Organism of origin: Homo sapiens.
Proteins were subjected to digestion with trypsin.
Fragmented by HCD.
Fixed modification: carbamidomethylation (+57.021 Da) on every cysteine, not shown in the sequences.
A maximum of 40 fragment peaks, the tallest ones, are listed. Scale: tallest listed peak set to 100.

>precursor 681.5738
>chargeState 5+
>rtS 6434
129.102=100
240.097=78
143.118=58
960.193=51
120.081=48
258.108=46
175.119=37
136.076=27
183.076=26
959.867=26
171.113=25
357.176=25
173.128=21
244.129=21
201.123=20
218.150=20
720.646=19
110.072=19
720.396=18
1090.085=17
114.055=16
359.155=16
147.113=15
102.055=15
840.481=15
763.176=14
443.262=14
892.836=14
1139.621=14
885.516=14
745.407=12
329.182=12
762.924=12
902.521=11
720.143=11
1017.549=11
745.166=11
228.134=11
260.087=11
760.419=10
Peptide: (ac)-ASGVAVSDGVIKVFNDMKVRKSSTPEEVKKR (0.90)
Mods: acetylation on the N-terminus
Chemical formula: C147H251N43O47S
Monoisotopic mass: 3402.8293 Da
Precursor error: +1.0 ppm
Explained intensity: 53%
Cleavages seen: 9 of 30
From protein: Cofilin-1 (CFL1, P23528)
Protein positions: 2-32
Measured neutral mass: 3402.833 Da
Order not fixed by the main ion series: S2-G3, A5-V6, S7-V10, I11-K12, F14-T24, P25-K30
Peak assignments:
ion	m/z
b3-H2O	240.097
y25³⁺+i	960.193
imm. F	120.081
b3	258.108
y1	175.119
b2-H2O	183.076
y25³⁺	959.867
b4	357.176
internal SGV	244.129
y18²⁺	1090.085
b1	114.055
internal VSDG	359.155
imm. E	102.055
y21³⁺	840.481
y7²⁺	443.262
y19²⁺	1139.621
y7	885.516
a4	329.182
internal GVA	228.134
internal SDG	260.087